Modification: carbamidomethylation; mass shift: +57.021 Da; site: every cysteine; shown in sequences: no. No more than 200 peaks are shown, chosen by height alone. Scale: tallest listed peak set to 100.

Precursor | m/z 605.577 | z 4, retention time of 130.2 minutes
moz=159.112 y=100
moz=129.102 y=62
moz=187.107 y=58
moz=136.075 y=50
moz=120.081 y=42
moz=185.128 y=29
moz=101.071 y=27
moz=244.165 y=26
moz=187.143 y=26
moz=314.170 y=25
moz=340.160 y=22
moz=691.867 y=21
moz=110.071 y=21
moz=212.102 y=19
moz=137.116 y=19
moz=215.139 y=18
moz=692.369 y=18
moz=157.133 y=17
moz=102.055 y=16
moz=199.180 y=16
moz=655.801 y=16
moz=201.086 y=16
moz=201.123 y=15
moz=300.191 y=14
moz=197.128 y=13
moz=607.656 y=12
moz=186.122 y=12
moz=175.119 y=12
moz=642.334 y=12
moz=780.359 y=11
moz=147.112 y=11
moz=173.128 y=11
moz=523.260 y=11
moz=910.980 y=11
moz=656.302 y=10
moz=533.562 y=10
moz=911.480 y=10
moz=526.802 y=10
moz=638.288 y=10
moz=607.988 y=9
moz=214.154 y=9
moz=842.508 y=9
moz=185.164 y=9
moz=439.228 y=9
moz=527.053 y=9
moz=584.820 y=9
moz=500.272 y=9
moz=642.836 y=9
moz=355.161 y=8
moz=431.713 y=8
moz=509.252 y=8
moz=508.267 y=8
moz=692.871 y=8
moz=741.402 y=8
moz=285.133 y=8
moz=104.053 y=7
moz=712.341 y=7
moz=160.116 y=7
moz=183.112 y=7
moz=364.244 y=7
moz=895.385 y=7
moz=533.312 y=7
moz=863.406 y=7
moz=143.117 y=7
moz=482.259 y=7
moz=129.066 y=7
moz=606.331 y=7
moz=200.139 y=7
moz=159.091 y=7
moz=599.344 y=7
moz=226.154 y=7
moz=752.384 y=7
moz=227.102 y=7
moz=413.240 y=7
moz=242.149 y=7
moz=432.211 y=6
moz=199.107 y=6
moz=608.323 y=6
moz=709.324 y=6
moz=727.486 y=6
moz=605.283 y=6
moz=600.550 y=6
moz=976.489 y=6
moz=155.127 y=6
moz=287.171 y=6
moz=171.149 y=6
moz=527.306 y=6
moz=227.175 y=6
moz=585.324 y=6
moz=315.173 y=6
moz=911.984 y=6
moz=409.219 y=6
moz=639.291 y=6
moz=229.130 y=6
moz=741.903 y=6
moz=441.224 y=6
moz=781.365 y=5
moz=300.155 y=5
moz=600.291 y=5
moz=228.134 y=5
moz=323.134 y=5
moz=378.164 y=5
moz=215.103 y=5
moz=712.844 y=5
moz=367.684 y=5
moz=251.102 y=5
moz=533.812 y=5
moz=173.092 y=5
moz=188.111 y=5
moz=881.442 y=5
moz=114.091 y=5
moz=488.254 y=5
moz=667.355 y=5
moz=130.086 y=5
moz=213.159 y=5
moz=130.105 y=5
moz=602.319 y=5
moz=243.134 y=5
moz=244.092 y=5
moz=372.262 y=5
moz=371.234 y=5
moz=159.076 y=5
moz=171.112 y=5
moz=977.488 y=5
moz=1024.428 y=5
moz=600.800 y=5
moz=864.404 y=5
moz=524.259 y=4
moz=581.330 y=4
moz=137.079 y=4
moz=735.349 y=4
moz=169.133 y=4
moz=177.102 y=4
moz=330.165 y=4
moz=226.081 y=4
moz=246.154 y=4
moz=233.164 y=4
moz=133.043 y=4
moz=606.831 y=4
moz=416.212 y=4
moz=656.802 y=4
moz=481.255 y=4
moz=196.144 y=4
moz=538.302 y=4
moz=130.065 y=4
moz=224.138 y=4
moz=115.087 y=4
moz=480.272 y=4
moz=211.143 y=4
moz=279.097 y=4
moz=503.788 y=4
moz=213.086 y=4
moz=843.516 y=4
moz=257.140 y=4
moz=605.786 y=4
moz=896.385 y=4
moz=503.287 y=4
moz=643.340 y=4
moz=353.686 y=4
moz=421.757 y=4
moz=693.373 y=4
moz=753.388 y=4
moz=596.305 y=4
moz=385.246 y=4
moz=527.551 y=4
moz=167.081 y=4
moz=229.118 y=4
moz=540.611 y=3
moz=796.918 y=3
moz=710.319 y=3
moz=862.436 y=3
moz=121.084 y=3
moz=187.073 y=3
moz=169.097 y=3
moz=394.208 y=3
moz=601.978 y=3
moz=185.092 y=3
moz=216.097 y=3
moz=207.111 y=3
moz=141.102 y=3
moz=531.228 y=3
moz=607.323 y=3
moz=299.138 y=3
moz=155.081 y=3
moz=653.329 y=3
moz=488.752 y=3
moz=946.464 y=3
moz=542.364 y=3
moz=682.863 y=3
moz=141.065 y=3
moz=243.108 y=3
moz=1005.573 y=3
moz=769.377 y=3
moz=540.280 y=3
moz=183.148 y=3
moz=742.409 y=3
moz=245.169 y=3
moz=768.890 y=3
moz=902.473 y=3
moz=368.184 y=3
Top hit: SVLAEVPNQVVDYYN[+0.9840]GKGIKPK (confidence 0.99)
PTMs: deamidation on N15
Elemental formula: C110H175N27O34
Calculated mass: 2418.2795 Da
Share of listed intensity explained: 44%
From protein: Copine-4 (CPNE4, Q96A23)
Position in protein: 522-543
Taxon: Homo sapiens
Neutral mass: 2418.279 Da
Stretches of unproven order: S1-V2, A4-E5, P7-Q9, G16-K17, G18-I19
Assignments:
101.071,imm Q
102.055,imm E
129.102,y1-18
130.086,y1-17
130.105,y1-18 iso1
136.075,imm Y
137.079,imm Y iso1
147.112,y1
159.112,a2
160.116,a2 iso1
169.097,b2-18
187.107,b2
188.111,b2 iso1
226.154,y2-18
244.165,y2
245.169,y2 iso1
300.155,internal AEV
300.191,b3
314.170,internal LAE
315.173,internal LAE iso1
340.160,internal PNQ
364.244,y7(2+)
372.262,y3
378.164,internal VDY
413.240,y8-17(2+)
421.757,y8(2+)
439.228,internal VPNQ
482.259,b5-18
500.272,b5
503.287,y9(2+)
503.788,y9(2+) iso1
538.302,internal PNQVV
542.364,y5
581.330,b6-18
584.820,y10(2+)
585.324,y10(2+) iso1
599.344,b6
607.656,y16(3+)
607.988,y16(3+) iso1
608.323,y16(3+) iso2
642.334,y11(2+)
642.836,y11(2+) iso1
643.340,y11(2+) iso2
653.329,internal PNQVVD
682.863,y12-18(2+)
691.867,y12(2+)
692.369,y12(2+) iso1
692.871,y12(2+) iso2
693.373,y12(2+) iso3
727.486,y7
741.402,y13(2+)
741.903,y13(2+) iso1
742.409,y13(2+) iso2
796.918,y14-17(2+)
842.508,y8
843.516,y8 iso1
902.473,y16-17(2+)
910.980,y16(2+)
911.480,y16(2+) iso1
911.984,y16(2+) iso2
1005.573,y9

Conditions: The sample was obtained from Homo sapiens. Sample conditions: material: prostate tissue (FFPE radical prostatectomy); extract: whole cell protein extract, SAX fractionated; method: Super-SILAC spike-in reference, Q Exactive. Digestion was done with trypsin. MS2 fragmentation method: HCD.